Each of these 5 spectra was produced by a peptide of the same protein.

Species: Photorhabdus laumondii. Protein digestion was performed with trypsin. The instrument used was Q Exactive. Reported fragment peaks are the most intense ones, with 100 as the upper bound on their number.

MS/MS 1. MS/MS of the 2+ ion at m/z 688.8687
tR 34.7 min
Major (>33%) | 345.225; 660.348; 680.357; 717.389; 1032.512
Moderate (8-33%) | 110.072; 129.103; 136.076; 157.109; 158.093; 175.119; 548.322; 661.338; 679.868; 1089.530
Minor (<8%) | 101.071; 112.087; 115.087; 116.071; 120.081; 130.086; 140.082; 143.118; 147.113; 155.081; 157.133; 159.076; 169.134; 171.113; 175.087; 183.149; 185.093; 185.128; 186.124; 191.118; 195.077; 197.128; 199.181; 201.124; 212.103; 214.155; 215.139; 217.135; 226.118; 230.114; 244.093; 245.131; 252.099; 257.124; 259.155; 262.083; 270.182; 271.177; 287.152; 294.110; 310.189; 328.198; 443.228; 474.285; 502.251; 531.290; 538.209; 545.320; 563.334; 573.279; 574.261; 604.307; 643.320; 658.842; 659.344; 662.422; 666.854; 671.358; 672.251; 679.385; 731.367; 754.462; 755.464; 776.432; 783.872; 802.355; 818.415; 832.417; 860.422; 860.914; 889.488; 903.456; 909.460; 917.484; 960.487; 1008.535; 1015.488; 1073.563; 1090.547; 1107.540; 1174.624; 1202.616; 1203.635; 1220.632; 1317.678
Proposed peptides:
- RFGIADGTVDGLR	0.90
- RFGIADTGVDGLR	0.10
The peaks leave doubt about the order of one residue pair.
Marked peaks (top candidate): 112.087 [R-NH3 immonium], 120.081 [F immonium], 143.118 [int(GI-CO)], 157.109 [y1-H2O+], 157.133 [int(IA-CO)], 158.093 [y1-NH3+], 159.076 [int(GT)], 171.113 [int(GI)], 175.119 [y1+], 185.128 [int(IA)], 201.124 [int(TV)], 244.093 [int(ADG)], 271.177 [y2-NH3+], 287.152 [b2-NH3+], 328.198 [y3-NH3+], 345.225 [y3+], 443.228 [y4-NH3+], 474.285 [b4+], 545.320 [b5+], 643.320 [b6-NH3+], 660.348 [b6+], 679.868 [precursor-H2O++], 680.357 [precursor-NH3++], 818.415 [b8+], 832.417 [y8+], 889.488 [a9+], 903.456 [y9+], 917.484 [b9+], 1015.488 [b10-NH3+], 1032.512 [b10+], 1073.563 [y11+], 1089.530 [b11+], 1090.547 [b11+ isotope], 1174.624 [a12+], 1202.616 [b12+], 1203.635 [b12+ isotope], 1220.632 [y12+]

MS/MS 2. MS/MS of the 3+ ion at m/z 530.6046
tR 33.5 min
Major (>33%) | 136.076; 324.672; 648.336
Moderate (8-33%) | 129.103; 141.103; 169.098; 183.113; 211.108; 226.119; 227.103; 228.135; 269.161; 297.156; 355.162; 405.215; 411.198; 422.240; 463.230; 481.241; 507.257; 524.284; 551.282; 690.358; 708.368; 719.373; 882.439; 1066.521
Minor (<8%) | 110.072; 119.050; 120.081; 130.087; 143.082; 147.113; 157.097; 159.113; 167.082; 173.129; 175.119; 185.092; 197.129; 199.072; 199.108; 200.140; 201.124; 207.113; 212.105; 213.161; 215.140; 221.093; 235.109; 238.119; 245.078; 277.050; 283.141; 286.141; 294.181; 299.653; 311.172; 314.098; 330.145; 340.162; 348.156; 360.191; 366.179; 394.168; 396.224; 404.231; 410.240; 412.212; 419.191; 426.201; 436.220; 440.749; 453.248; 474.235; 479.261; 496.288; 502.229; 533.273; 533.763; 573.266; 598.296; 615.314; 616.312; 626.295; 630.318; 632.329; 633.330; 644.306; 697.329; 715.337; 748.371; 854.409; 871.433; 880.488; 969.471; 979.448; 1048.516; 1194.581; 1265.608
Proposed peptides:
- INPAGAPSYAPEQFK	0.99
Marked peaks: 120.081 [F immonium], 129.103 [y1-H2O+], 130.087 [y1-NH3+], 136.076 [Y immonium], 141.103 [int(PA-CO)], 147.113 [y1+], 157.097 [int(PS-CO)], 167.082 [int(PS-H2O)], 169.098 [int(PA)], 185.092 [int(PS)], 199.108 [int(PE-CO)], 200.140 [a2+], 207.113 [int(YA-CO)], 211.108 [b2-NH3+], 212.105 [int(NP)], 226.119 [int(PAG)], 227.103 [int(PE)], 228.135 [b2+], 235.109 [int(YA)], 283.141 [int(NPA)], 294.181 [y2+], 297.156 [int(PAGA)], 324.672 [y5++], 330.145 [int(PSY-H2O)], 340.162 [int(NPAG)], 348.156 [int(PSY)], 355.162 [int(PEQ)], 360.191 [y6++], 396.224 [b4+], 404.231 [y3-H2O+], 405.215 [y3-NH3+], 419.191 [int(APSY)], 422.240 [y3+], 426.201 [int(APEQ)], 436.220 [b5-NH3+], 453.248 [b5+], 481.241 [int(PAGAPS)], 496.288 [a6+], 502.229 [int(PEQF)], 507.257 [b6-NH3+], 524.284 [b6+], 533.273 [y4-H2O+], 533.763 [y9++], 551.282 [y4+], 648.336 [y5+], 690.358 [b8-H2O+], 708.368 [b8+], 719.373 [y6+], 854.409 [b9-NH3+], 871.433 [b9+], 882.439 [y7+], 969.471 [y8+], 1048.516 [y9-H2O+], 1066.521 [y9+], 1194.581 [y11+], 1265.608 [y12+]

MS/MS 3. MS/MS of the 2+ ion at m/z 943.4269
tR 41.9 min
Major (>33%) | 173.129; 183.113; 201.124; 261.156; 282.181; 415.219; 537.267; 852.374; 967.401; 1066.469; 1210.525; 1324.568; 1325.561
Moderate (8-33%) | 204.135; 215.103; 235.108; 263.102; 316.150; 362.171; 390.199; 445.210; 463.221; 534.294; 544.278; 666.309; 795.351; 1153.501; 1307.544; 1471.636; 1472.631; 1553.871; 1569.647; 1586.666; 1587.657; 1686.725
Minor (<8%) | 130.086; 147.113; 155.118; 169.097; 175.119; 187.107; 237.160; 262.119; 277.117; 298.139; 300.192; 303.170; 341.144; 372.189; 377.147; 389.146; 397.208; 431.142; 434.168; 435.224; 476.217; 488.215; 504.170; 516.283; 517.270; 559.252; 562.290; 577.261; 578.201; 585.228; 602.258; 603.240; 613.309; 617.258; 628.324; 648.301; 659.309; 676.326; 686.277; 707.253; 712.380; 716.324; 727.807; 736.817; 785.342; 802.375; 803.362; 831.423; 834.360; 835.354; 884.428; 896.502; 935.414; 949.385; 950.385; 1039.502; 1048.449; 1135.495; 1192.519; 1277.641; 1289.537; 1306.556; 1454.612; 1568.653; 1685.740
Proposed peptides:
- VTVDFNGSVDGEEFEGGK	0.99
Marked peaks: 130.086 [y1-NH3+], 147.113 [y1+], 173.129 [a2+], 183.113 [b2-H2O+], 187.107 [y2-NH3+], 201.124 [b2+], 204.135 [y2+], 215.103 [int(VD)], 235.108 [int(DF-CO)], 261.156 [y3+], 262.119 [int(FN)], 263.102 [int(DF)], 277.117 [int(EF)], 282.181 [b3-H2O+], 298.139 [int(TVD-H2O)], 300.192 [b3+], 316.150 [int(TVD)], 362.171 [int(VDF)], 372.189 [y4-H2O+], 377.147 [int(DFN)], 390.199 [y4+], 397.208 [b4-H2O+], 415.219 [b4+], 431.142 [int(DGEE)], 434.168 [int(DFNG)], 463.221 [int(TVDF)], 476.217 [int(VDFN)], 534.294 [a5+], 537.267 [y5+], 544.278 [b5-H2O+], 562.290 [b5+], 648.301 [y6-H2O+], 659.309 [b6-NH3+], 666.309 [y6+], 676.326 [b6+], 716.324 [b7-NH3+], 727.807 [y14-NH3++], 795.351 [y7+], 802.375 [b8-H2O+], 803.362 [b8-NH3+], 834.360 [y8-H2O+], 835.354 [y8-NH3+], 852.374 [y8+], 949.385 [y9-H2O+], 950.385 [y9-H2O+ isotope], 967.401 [y9+], 1066.469 [y10+], 1135.495 [y11-H2O+], 1153.501 [y11+], 1192.519 [y12-H2O+], 1210.525 [y12+], 1306.556 [y13-H2O+], 1307.544 [y13-NH3+], 1324.568 [y13+], 1325.561 [y13+ isotope], 1454.612 [y14-NH3+], 1471.636 [y14+], 1472.631 [y14+ isotope], 1568.653 [y15-H2O+], 1569.647 [y15-NH3+], 1586.666 [y15+], 1587.657 [y15+ isotope], 1685.740 [y16+], 1686.725 [y16+ isotope]

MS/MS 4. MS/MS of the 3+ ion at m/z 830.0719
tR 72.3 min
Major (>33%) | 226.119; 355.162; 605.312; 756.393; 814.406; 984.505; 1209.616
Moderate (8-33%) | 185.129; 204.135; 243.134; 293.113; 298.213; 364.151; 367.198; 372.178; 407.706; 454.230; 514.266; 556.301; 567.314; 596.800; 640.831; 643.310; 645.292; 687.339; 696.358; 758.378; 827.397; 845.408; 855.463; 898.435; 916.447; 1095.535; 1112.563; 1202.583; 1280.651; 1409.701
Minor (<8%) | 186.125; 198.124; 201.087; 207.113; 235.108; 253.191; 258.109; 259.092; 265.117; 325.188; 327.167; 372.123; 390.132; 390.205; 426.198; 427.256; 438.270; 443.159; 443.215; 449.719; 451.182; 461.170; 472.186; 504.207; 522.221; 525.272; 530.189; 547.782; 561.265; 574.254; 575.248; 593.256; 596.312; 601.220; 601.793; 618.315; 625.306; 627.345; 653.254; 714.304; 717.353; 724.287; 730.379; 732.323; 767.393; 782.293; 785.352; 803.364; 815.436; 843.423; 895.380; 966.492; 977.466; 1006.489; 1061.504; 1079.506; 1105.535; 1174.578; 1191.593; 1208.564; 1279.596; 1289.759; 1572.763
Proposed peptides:
- ALIEEMASAYEAPQEVIEFYGK	0.99
Marked peaks: 185.129 [b2+], 186.125 [y2-H2O+], 198.124 [int(PQ-CO)], 201.087 [int(EA)], 204.135 [y2+], 207.113 [int(AY-CO)], 226.119 [int(PQ)], 235.108 [int(AY)], 243.134 [int(IE)], 258.109 [int(QE)], 259.092 [int(EE)], 265.117 [int(YE-CO)], 293.113 [int(YE)], 298.213 [b3+], 355.162 [int(PQE)], 364.151 [int(AYE)], 367.198 [y3+], 372.123 [int(EEM-H2O)], 372.178 [int(IEE)], 390.132 [int(EEM)], 390.205 [int(IEF)], 426.198 [int(EAPQ)], 427.256 [b4+], 451.182 [int(SAYE)], 454.230 [int(PQEV)], 461.170 [int(EEMA)], 514.266 [y4+], 547.782 [y9-H2O++], 556.301 [b5+], 567.314 [int(PQEVI)], 596.312 [y10-H2O++], 596.800 [y10-NH3++], 605.312 [y10++], 640.831 [y11++], 643.310 [y5+], 687.339 [b6+], 696.358 [int(PQEVIE)], 730.379 [a7+], 756.393 [y6+], 758.378 [b7+], 827.397 [b8-H2O+], 845.408 [b8+], 855.463 [y7+], 898.435 [b9-H2O+], 916.447 [b9+], 966.492 [y8-H2O+], 984.505 [y8+], 1061.504 [b10-H2O+], 1079.506 [b10+], 1095.535 [y9-NH3+], 1112.563 [y9+], 1209.616 [y10+], 1279.596 [b12+], 1280.651 [y11+], 1409.701 [y12+], 1572.763 [y13+]

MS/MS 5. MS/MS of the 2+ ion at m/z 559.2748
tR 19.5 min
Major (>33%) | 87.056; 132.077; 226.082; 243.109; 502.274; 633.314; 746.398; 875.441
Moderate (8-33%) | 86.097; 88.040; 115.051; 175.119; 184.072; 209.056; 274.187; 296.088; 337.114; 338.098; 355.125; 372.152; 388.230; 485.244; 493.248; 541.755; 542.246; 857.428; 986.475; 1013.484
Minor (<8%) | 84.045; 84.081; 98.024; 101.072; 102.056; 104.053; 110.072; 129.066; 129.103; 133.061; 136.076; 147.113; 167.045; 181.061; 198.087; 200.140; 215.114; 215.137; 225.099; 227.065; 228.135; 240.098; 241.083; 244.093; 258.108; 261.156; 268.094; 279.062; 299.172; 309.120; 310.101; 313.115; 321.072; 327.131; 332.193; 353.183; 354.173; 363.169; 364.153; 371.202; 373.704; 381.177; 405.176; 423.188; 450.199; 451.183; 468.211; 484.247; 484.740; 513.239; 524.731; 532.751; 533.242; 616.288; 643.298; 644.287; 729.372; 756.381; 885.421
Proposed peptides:
- NQELMNNVR	0.99
Marked peaks: 84.045 [E-H2O immonium], 86.097 [L/I immonium], 87.056 [a1+], 101.072 [Q immonium], 102.056 [E immonium], 104.053 [M immonium], 175.119 [y1+], 215.114 [a2+], 225.099 [b2-H2O+], 226.082 [b2-NH3+], 240.098 [int(QE-H2O)], 243.109 [b2+], 258.108 [int(QE)], 274.187 [y2+], 355.125 [b3-NH3+], 371.202 [y3-NH3+], 372.152 [b3+], 373.704 [y6++], 388.230 [y3+], 468.211 [b4-NH3+], 493.248 [y8-H2O++], 502.274 [y4+], 633.314 [y5+], 729.372 [y6-NH3+], 746.398 [y6+], 857.428 [y7-H2O+], 875.441 [y7+], 986.475 [y8-NH3+]

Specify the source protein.
Trigger factor (tig, Q7N0L2).

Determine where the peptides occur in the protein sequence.
INPAGAPSYAPEQFK (84-98), VTVDFNGSVDGEEFEGGK (164-181), RFGIADGTVDGLR (255-267), ALIEEMASAYEAPQEVIEFYGK (369-390), NQELMNNVR (391-399).

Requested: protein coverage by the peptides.
77 of its 434 residues (18%).